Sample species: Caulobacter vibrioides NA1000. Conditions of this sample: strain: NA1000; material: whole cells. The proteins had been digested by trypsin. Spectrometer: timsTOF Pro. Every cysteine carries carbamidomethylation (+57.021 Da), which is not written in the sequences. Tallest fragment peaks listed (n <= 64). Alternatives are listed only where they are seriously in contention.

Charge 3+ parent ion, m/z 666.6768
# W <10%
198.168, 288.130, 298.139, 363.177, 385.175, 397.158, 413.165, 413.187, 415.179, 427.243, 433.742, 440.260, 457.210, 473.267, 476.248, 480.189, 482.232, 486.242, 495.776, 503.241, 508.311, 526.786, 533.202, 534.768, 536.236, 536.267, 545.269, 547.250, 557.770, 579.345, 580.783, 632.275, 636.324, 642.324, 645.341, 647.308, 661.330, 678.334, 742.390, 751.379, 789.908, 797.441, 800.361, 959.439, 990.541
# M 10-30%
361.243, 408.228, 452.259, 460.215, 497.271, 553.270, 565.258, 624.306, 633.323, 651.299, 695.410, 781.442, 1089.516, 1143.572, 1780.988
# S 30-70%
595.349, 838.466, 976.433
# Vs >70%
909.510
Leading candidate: GPASALYGSDGLAGSVSFITK
Conf.: 90%
PTMs: none
Calculated mass: 1997.0106 Da
Precursor error: -1.0 ppm
Intensity explained: 30%
Bond coverage: 8 of 20
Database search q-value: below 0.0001
Source protein: TonB-dependent outer membrane channel HutA (hutA, A0A0H3CA06)
Organism: Caulobacter vibrioides
Order not fixed by the main ion series: G1-L6, Y7-G11, S15-V16, I19-K21
Matched peaks:
838.466: y8
976.433: b11
595.349: y5
781.442: y7
497.271: b6
1089.516: b12
361.243: y3
508.311: y4
661.330: y14-17(2+)
642.324: b7-18
751.379: y15(2+)